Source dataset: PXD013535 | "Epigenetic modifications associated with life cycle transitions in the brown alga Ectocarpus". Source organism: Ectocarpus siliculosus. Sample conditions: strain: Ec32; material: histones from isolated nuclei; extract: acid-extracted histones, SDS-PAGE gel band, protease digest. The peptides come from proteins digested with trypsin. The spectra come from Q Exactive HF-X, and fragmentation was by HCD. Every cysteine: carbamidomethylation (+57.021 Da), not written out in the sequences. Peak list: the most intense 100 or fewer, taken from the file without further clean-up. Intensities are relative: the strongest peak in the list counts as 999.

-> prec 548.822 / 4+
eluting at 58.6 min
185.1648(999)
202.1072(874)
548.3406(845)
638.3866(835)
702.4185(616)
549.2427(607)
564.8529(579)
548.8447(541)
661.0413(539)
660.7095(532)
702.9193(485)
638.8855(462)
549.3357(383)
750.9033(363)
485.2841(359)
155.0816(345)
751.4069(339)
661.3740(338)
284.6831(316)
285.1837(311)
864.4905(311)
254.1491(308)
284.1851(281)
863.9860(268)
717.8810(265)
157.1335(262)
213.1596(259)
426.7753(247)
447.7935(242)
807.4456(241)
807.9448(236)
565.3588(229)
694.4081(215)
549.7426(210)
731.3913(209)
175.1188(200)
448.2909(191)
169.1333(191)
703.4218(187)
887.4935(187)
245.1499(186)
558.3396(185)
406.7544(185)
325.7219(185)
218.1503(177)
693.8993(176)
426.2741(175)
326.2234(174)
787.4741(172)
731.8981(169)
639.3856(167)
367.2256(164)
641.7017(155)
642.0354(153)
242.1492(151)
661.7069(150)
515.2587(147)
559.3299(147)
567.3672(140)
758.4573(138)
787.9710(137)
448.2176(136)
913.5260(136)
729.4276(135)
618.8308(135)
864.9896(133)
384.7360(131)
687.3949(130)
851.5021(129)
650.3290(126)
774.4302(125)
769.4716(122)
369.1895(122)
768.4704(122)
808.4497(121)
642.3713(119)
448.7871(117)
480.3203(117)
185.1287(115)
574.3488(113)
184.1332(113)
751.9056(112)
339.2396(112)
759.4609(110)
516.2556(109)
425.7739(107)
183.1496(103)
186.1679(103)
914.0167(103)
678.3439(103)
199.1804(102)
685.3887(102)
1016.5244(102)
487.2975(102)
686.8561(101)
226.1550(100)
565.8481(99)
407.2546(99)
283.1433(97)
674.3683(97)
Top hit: LVGPVLIKQDLEEAKQNVAK (0.99)
Molecular formula: C98H170N26O30 | Backbone bonds with an ion: 10 of 19 | Protein: Prefoldin subunit 6 (Esi_0160_0054, D7FLS7) | Taxon: Ectocarpus siliculosus | Precursor neutral mass: 2191.259 Da | Order not fixed by the main ion series: L1-V2, Q9-E12, A14-V18, A19-K20
Fragment annotation: 185.16 [a2]; 186.17 [a2 M+1]; 213.16 [b2]; 218.15 [y2]; 254.15 [int. VGP]; 641.70 [y17+++]; 642.04 [y17+++ M+1]; 642.37 [y17+++ M+2]; 660.71 [y18+++]; 661.04 [y18+++ M+1]; 661.37 [y18+++ M+2]; 661.71 [y18+++ M+3]; 678.34 [y12-NH3++]; 686.86 [y12++]; 750.90 [y13++]; 751.41 [y13++ M+1]; 751.91 [y13++ M+2]; 758.46 [y7]; 759.46 [y7 M+1]; 807.45 [y14++]; 807.94 [y14++ M+1]; 808.45 [y14++ M+2]; 863.99 [y15++]; 864.49 [y15++ M+1]; 864.99 [y15++ M+2]; 887.49 [y8]; 913.53 [y16++]